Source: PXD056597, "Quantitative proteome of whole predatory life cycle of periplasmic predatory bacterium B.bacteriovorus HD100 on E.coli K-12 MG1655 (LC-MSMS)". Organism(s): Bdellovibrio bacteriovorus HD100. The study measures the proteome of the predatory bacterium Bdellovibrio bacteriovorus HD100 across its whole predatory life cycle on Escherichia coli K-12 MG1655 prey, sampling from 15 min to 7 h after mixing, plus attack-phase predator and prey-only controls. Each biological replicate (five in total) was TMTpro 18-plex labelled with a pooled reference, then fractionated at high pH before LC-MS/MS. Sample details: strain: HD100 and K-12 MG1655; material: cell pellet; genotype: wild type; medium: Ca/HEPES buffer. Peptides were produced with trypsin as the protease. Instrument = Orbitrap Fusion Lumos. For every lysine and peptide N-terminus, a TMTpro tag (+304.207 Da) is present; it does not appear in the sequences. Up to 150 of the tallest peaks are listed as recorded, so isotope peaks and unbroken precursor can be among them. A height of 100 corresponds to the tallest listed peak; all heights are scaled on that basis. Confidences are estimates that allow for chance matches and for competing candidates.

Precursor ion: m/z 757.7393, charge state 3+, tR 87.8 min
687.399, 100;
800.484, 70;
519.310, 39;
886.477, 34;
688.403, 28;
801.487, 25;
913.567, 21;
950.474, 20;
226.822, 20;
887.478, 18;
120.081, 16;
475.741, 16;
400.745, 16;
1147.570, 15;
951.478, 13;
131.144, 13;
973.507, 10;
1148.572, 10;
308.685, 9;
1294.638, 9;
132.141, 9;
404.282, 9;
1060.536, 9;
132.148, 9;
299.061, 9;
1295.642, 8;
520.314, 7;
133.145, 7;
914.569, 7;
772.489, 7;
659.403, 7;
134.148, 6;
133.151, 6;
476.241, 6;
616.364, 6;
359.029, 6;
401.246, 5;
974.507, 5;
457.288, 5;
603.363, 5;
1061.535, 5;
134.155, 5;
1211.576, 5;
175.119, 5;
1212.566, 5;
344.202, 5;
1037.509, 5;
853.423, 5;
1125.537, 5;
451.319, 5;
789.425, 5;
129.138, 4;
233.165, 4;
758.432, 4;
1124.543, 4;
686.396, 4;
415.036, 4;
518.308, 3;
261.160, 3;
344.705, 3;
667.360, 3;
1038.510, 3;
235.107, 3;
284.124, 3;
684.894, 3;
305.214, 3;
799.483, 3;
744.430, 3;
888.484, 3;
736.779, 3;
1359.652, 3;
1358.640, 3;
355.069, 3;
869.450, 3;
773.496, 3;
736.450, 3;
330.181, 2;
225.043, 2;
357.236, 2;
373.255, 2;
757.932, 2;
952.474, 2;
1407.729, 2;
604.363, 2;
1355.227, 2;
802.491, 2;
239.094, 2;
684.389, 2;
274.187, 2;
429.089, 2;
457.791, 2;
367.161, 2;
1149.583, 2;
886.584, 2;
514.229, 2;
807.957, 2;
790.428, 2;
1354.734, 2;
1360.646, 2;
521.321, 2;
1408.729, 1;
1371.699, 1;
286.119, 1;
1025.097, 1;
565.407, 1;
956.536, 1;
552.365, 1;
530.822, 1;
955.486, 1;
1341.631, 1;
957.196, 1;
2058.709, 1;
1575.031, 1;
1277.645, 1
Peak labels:
y_1: 175.119
y_2: 274.187
y_3: 373.255
y_5: 667.360
y_7: 853.423
y_8: 950.474
y_8^2: 475.741
y_9: 1037.509
y_10: 1124.543
y_11: 1211.576
y_12: 1358.640
b_1: 404.282
b_2: 519.310
b_3: 616.364
b_4: 687.399
b_5: 800.484
b_6: 913.567
y_5-64: 603.363
y_7-64: 789.425
y_8-64: 886.477
y_9-64: 973.507
y_10-64: 1060.536
y_11-64: 1147.570
y_12-64: 1294.638
y_13-64: 1407.729
a_4: 659.403
a_5: 772.489
internal LF-28: 233.165
internal FS: 235.107
internal LF: 261.160
internal DPA: 284.124
Imm-F: 120.081
tag ion: 305.214
reporter: 129.138
reporter: 131.144
reporter: 132.141
reporter: 132.148
reporter: 133.145
reporter: 133.151
reporter: 134.148
reporter: 134.155
y_8^2+i: 476.241
b_2+i: 520.314
b_2+2i: 521.321
y_5-64+i: 604.363
b_4+i: 688.403
a_5+i: 773.496
y_7-64+i: 790.428
b_5+i: 801.487
b_5+2i: 802.491
y_8-64+i: 887.478
y_8-64+2i: 888.484
b_6+i: 914.569
y_8+i: 951.478
y_8+2i: 952.474
y_9-64+i: 974.507
y_9+i: 1038.510
y_10-64+i: 1061.535
y_10+i: 1125.537
y_11-64+i: 1148.572
y_11-64+2i: 1149.583
y_12-64+i: 1295.642
y_12+i: 1359.652
y_12+2i: 1360.646
y_13-64+i: 1408.729
Shortlist:
1. VDPAILFSSSPGEM[Oxidation]FVVR: near certain, 99%
Modifications: oxidation on M14 | Calculated monoisotopic mass: 2270.1941 Da | Mass error: +0.8 ppm | Matched intensity: 80% | Backbone bonds with an ion: 15 of 17 | Precursor neutral mass: 2270.196 Da | Residues whose order the peaks leave open: G12-E13, M14-F15